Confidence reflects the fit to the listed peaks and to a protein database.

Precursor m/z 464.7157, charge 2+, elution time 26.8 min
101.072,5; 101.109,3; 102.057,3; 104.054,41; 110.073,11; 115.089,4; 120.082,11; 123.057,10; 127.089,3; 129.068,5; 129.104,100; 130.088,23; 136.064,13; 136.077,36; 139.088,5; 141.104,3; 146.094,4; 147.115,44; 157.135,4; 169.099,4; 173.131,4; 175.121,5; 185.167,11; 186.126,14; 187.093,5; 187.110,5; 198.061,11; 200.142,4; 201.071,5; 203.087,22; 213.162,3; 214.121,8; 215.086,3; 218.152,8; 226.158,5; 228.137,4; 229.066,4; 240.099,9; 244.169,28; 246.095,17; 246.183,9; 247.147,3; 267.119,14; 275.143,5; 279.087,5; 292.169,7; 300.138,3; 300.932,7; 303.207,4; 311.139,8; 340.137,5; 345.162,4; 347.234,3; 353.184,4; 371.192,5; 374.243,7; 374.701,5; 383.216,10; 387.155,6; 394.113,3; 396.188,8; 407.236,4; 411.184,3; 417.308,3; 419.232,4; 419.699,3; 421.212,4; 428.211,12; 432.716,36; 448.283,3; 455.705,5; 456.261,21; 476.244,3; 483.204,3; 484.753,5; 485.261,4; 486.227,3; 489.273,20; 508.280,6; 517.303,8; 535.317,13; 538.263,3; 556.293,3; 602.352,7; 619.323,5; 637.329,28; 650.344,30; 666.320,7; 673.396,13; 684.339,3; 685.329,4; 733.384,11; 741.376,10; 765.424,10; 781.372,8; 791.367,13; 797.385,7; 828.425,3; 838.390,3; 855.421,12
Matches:
* M(+15.99)MDSTTVK [0.50]
* MM(+15.99)DSTTVK [0.45]
The site of the modification is ambiguous.
Precursor neutral mass: 927.417 Da
Interpreted peaks (best match):
147.12	y1
246.18	y2
347.23	y3
448.28	y4
535.32	y5
650.34	y6
279.09	b2
394.11	b3
129.10	y1-H2O
130.09	y1-NH3
517.30	y5-H2O
215.09	b2-CH4SO
432.72	prec-CH4SO(2+)
455.71	prec-H2O(2+)
101.11	K immonium
104.05	M immonium
Likely also present: YKETYPK [z=2] - y2 244.17, b2 292.17, y3 407.24, b3 421.21, y4 508.28, y5 637.33, b5 685.33, y6 765.42

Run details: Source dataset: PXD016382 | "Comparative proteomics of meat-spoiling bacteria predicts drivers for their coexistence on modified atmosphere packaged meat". The sample: material: bacterial cells; medium: meat simulation medium; time: exponential growth phase. Enzymatic digestion was performed using trypsin. Instrument and fragmentation method: Q Exactive HF-X, HCD.